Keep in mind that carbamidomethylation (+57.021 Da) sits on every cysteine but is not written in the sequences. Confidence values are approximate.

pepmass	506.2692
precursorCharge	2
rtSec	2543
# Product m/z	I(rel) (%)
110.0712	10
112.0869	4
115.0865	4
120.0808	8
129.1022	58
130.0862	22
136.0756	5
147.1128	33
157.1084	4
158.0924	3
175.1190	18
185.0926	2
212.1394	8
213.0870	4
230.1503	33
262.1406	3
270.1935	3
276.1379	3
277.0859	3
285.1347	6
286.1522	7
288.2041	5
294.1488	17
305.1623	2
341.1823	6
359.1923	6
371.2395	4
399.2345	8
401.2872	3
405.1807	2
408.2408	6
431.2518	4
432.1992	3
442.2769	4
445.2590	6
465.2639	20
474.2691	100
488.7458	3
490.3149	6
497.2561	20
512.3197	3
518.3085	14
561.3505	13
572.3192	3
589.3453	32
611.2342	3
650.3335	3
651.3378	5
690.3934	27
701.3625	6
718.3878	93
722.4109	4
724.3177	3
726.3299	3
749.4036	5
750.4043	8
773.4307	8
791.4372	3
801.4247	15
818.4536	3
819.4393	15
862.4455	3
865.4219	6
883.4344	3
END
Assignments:
mz,ion
112.0869,imm(R-NH3)
120.0808,imm(F)
129.1022,y1-H2O
130.0862,y1-NH3
147.1128,y1
230.1503,y2-CH4SO
270.1935,b2
276.1379,y2-H2O
294.1488,y2
359.1923,y3-CH4SO
371.2395,b3
405.1807,y3-H2O
474.2691,precursor-CH4SO++
490.3149,a4
518.3085,b4
561.3505,a5
572.3192,b5-NH3
589.3453,b5
690.3934,a6
701.3625,b6-NH3
718.3878,b6
801.4247,b7-CH4SO
865.4219,b7
Hits:
1. RITFAEM(ox)K | near certain, 99%
PTMs: oxidation on M7
Formula: C44H74N12O13S
Theoretical neutral mass: 1010.5219 Da
Explained intensity: 68%
Backbone bonds with an ion: 6 of 7
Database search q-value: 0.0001
Protein match: AMP-binding protein (GQ588_09185, A0A857DHM1)
Protein positions: 64-71
Species: Dehalobacter restrictus
Observed mass: 1010.524 Da
Stretches of unproven order: R1-I2

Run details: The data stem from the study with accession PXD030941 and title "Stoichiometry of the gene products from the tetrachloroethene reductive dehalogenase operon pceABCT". The material is from Dehalobacter restrictus. Protein cleavage by trypsin. Fragmentation: HCD; instrument: Orbitrap Exploris 480.